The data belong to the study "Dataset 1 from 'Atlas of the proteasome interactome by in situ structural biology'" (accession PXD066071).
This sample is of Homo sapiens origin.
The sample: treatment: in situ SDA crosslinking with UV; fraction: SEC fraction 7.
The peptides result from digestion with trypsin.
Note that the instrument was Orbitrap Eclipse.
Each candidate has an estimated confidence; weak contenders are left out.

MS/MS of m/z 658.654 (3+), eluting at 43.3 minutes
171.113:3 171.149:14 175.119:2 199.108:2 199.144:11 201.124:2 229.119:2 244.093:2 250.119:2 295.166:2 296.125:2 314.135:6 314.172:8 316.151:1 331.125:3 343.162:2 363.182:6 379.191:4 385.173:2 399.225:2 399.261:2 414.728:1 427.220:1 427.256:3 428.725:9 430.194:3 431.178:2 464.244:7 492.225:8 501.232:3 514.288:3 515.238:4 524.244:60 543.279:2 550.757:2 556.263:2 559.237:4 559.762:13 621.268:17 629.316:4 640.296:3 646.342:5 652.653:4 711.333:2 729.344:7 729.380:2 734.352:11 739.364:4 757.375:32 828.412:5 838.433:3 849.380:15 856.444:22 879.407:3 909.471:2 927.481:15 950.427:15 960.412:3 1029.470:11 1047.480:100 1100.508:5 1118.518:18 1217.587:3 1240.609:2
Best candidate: VVDLSDQVAPTDIEEGMR (near certain, 99%)
Bond coverage: 15 of 17
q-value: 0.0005
Protein match: 26S proteasome regulatory subunit 7 (PSMC2, P35998)
Protein positions: 122-139
Organism: Homo sapiens
Termini: one end was not made by the enzyme
Order taken from the database: G16-M17
Marked peaks:
171.113 → internal-VA
171.149 → a2
175.119 → y1
199.108 → internal-PT
199.144 → b2
201.124 → internal-LS
229.119 → internal-DL
244.093 → internal-DQ
296.125 → internal-PTD-H2O
314.135 → internal-PTD
314.172 → b3
316.151 → internal-DLS
331.125 → internal-SDQ
343.162 → internal-DQV
363.182 → y3
385.173 → internal-APTD
399.261 → a4
427.220 → internal-PTDI
427.256 → b4
430.194 → internal-SDQV
431.178 → internal-DLSD
492.225 → y4
514.288 → b5
515.238 → y9-H2O^2
524.244 → y9^2
550.757 → y10-H2O^2
556.263 → internal-PTDIE
559.762 → y10^2
621.268 → y5
629.316 → b6
652.653 → p-H2O^3
729.380 → a7
734.352 → y6
739.364 → b7-H2O
757.375 → b7
838.433 → b8-H2O
849.380 → y7
856.444 → b8
879.407 → y16-H2O^2
909.471 → b9-H2O
927.481 → b9
950.427 → y8
1029.470 → y9-H2O
1047.480 → y9
1100.508 → y10-H2O
1118.518 → y10
1217.587 → y11
1240.609 → b12